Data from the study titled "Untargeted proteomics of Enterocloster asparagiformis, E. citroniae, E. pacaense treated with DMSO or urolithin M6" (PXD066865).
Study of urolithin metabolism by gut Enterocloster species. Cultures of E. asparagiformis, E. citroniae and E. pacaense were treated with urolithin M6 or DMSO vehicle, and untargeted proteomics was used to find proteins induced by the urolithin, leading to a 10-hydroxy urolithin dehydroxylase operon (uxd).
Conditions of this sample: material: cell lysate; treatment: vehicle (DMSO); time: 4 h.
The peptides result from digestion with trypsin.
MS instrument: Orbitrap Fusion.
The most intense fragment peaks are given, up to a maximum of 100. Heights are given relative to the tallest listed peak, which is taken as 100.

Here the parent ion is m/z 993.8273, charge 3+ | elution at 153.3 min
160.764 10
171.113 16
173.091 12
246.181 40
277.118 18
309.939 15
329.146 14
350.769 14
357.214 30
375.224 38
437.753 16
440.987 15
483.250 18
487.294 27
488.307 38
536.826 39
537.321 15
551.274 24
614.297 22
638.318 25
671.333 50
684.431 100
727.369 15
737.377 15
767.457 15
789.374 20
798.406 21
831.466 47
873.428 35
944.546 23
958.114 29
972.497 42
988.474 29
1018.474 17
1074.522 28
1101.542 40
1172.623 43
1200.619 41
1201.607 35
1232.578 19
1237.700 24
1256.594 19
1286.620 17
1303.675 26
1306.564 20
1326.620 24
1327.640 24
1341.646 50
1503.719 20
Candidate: VAETTGKDAVEVFEEAMNNIM[Oxidation]PVLEVK (prob. 0.99)
Modified residues: oxidation on M21
Mass error: -0.5 ppm
Cleavages seen: 13 of 26
Organism: [Clostridium] asparagiforme
Order taken from the database: V1-A2, E3-A9, F13-A16, P22-V23, V26-K27
Fragment matches:
246.181	y2
375.224	y3
488.307	y4
684.431	y6
831.466	y7
944.546	y8
1172.623	y10
1303.675	y11
171.113	b2
873.428	b9
972.497	b10
1101.542	b11
551.274	b11++
1200.619	b12
1018.474	b19++
357.214	y3-H2O
277.118	internal FE